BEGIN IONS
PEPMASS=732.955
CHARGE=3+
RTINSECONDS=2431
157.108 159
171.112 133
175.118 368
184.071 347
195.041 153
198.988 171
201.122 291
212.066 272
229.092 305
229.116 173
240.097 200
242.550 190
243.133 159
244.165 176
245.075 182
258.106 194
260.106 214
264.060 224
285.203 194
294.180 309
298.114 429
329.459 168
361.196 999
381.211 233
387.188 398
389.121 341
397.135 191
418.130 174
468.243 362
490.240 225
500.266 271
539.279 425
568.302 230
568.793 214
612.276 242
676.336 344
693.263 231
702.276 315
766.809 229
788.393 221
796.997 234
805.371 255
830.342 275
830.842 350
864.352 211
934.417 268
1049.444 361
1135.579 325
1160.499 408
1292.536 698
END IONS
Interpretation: NNC[Carbamidomethyl]MQEQDQDEEHASSFK, probability 99%
Mods: carbamidomethylation on C3; Calculated monoisotopic mass: 2195.8484 Da; Matched intensity: 44%; Cleavages seen: 11 of 17; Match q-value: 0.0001; Observed mass: 2195.843 Da; Order taken from the database: M4-Q7, D8-Q9, F17-K18
Interpreted peaks:
b2-17	212.07
b2	229.09
int(QE-18)	240.10
int(DE)	245.08
int(QE)	258.11
int(MQ)	260.11
y2	294.18
y3	381.21
b3	389.12
y4	468.24
y5	539.28
y6	676.34
y12-17^2	702.28
y13-17^2	766.81
y7	805.37
y14-18^2	830.34
y14-17^2	830.84
y8	934.42
y9	1049.44
y11	1292.54

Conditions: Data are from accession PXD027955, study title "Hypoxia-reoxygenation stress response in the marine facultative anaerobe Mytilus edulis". The material is from Mytilus edulis. Experimental condition: material: digestive gland mitochondria; extract: phosphoprotein enrichment; treatment: hypoxia-reoxygenation (10 min anoxia, 15 min reoxygenation). The proteins were cleaved with trypsin. Spectra were acquired on Q Exactive.